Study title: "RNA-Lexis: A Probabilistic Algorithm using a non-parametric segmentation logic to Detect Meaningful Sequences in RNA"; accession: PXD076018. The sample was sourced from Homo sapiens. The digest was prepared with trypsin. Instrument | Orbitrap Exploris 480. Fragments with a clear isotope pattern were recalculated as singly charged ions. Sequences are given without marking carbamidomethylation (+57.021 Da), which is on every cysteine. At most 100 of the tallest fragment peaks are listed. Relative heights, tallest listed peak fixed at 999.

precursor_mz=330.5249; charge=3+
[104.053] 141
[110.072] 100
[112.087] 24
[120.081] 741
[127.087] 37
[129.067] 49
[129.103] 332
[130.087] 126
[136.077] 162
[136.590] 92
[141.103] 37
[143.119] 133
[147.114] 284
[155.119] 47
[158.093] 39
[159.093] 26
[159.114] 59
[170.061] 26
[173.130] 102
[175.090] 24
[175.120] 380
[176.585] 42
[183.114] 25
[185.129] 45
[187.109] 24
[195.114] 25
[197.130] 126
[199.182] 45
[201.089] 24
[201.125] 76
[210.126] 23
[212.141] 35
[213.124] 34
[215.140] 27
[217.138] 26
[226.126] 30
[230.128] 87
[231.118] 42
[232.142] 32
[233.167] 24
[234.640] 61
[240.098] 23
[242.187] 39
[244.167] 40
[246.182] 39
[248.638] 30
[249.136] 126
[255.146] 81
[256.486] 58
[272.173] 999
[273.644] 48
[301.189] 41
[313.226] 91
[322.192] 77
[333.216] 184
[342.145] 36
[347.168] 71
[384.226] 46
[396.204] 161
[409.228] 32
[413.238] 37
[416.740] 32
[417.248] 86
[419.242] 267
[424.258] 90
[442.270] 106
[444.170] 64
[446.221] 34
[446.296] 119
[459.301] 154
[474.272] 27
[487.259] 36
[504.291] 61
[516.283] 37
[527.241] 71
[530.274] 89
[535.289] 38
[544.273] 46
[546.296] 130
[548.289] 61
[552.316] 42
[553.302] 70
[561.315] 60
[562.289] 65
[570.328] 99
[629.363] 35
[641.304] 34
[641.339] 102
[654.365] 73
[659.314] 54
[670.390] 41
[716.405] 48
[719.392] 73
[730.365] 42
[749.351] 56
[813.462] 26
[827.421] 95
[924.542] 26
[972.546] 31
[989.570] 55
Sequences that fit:
1. KLAEQFPR selected as M+1: 0.85
2. KHFMLSVK: 0.10
Modified residues: none
Molecular formula: C45H73N13O12
Observed mass: 988.553 Da (M+1 peak)
Residues the ladder does not order: K1-L2
Peaks accounted for, taking the likeliest candidate:
  272.17 y2
  120.08 immonium F
  175.12 y1
  419.24 y3
  442.27 b4
  570.33 b5
  136.59 y2^2+
  313.23 b3
  424.26 b4-H2O
  530.27 y4-NH3
  255.15 y2-NH3
  553.30 b5-NH3
  659.31 y5-NH3
  552.32 b5-H2O
  158.09 y1-NH3
  242.19 b2
  213.12 b4-NH3^2+
  112.09 immonium R-NH3
  210.13 y3^2+